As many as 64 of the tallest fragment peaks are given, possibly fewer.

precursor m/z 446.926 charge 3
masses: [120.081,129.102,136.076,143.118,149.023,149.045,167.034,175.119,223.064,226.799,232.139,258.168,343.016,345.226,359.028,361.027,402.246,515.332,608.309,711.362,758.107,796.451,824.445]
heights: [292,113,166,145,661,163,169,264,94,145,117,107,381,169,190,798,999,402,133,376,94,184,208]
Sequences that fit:
1) GLFHGAAGLLGLGR [0.90]
Modified residues: none
Backbone bonds with an ion: 6 of 13
Residues whose order the peaks leave open: G1-G8
Assignments: 120.081 -> immonium F; 143.118 -> a2; 175.119 -> y1; 232.139 -> y2; 258.168 -> y5++; 345.226 -> y3; 402.246 -> y4; 515.332 -> y5; 711.362 -> b8; 796.451 -> a9; 824.445 -> b9

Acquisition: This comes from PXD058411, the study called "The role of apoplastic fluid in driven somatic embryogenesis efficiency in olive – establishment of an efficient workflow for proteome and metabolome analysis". Sample source (organism): Olea europaea subsp. europaea. The digesting enzyme was trypsin. Instrument = Orbitrap Exploris 240.